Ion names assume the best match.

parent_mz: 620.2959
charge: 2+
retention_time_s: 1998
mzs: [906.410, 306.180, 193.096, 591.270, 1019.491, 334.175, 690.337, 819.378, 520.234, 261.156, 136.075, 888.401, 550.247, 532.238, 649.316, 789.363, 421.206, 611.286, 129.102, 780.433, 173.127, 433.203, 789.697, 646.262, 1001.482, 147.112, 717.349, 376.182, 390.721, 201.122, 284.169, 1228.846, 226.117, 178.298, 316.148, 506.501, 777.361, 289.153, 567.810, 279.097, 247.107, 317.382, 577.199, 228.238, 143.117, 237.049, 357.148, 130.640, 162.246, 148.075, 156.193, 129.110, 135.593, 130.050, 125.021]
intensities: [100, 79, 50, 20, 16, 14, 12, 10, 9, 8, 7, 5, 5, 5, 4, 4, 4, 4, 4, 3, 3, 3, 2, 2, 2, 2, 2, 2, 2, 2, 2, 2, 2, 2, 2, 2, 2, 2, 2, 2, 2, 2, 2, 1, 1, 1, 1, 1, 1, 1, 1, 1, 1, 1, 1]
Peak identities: 147.11 [y1], 261.16 [y2], 376.18 [y3], 433.20 [y4], 520.23 [y5], 591.27 [y6], 690.34 [y7], 819.38 [y8], 906.41 [y9], 1019.49 [y10], 334.18 [b2], 421.21 [b3], 550.25 [b4], 649.32 [b5], 129.10 [y1-H2O], 888.40 [y9-H2O], 1001.48 [y10-H2O], 532.24 [b4-H2O], 193.10 [a1], 306.18 [a2], 611.29 [precursor-H2O++], 173.13 [int LS-CO], 201.12 [int LS], 316.15 [int SEV], 136.08 [imm(Y)]
Best candidate: (cam)-YLSEVASGDNK
P(correct): 85%
Molecular formula: C52H82N14O21 | Intensity explained: 88% | Bond coverage: 10 of 10 | Protein: 14-3-3 protein beta/alpha (YWHAB, P31946) | Residues: 130-140 | Taxon: Homo sapiens | Residues whose order the peaks leave open: none

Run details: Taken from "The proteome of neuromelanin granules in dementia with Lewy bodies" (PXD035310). The biological material was derived from Homo sapiens. The peptides result from digestion with trypsin. Instrument: Orbitrap Fusion Lumos (fragmentation by HCD).